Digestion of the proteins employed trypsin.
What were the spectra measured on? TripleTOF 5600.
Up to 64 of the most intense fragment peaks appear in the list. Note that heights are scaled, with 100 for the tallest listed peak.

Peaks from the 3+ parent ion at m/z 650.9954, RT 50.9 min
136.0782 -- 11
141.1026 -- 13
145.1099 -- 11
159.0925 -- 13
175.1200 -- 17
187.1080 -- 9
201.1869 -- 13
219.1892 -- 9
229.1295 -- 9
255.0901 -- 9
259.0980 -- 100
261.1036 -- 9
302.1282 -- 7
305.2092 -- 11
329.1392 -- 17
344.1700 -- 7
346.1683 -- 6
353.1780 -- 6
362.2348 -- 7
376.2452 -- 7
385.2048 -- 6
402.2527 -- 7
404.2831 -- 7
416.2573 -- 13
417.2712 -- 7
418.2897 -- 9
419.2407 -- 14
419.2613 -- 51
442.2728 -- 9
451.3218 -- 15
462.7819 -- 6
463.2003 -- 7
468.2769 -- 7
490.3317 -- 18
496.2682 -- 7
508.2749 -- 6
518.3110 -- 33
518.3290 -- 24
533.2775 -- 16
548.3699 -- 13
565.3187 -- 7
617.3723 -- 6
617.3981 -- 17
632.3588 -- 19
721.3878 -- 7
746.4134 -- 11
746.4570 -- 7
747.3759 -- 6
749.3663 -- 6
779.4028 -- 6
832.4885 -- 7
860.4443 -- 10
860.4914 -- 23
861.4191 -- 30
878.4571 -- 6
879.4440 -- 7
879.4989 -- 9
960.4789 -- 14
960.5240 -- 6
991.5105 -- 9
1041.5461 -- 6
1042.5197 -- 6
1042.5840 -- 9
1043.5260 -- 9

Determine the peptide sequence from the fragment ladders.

Since the precursor at m/z 650.9954 has charge 3+, its neutral mass is 1949.964 Da.

y ladder as read from the C-terminus, with water plus a proton (19.018) as the base:
y1 175.1200: +156.1022 = R
y3 402.2527: +227.1327 = a gap (could be A + R, or L/I + N, or Q + V, in either order)
y4 533.2775: +131.0248 = M
y5 632.3588: +99.0813 = V
y6 747.3759: +115.0171 = D
y7 861.4191: +114.0432 = N
y8 960.4789: +99.0598 = V
Subtract the last y ion from the whole peptide (MH+): 990.49 = a gap that this step does not resolve

b ladder (N-terminus first), start = proton (1.007):
b1 419.2613: +418.2540 = N with the terminal +304.21
b2 518.3290: +99.0677 = V
b3 617.3981: +99.0691 = V
b5 860.4914: +243.0933 = a gap (could be D + Q, or E + N, or G + W, in either order)

Between the cleavages of b 860.4914 and y 960.4789, by the precursor mass: 131.01 = M

Partial sequence: [iTRAQ8plex]-NVV<243.0933>MVNDVM<227.1327>R.

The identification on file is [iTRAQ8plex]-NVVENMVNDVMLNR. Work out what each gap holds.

- EN: calculated 243.086, observed 243.0933
- LN: calculated 227.127, observed 227.1327
The whole peptide comes to 1949.997 Da, against 1949.964 measured.

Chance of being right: 99%
Identified fragments: y1 = 175.1200, y3 = 402.2527, b1 = 419.2613, a2 = 490.3317, b2 = 518.3290, y4 = 533.2775, b3 = 617.3981, y5 = 632.3588, y6 = 747.3759, a5 = 832.4885, b5 = 860.4914, y7 = 861.4191, y8 = 960.4789, b6 = 991.5105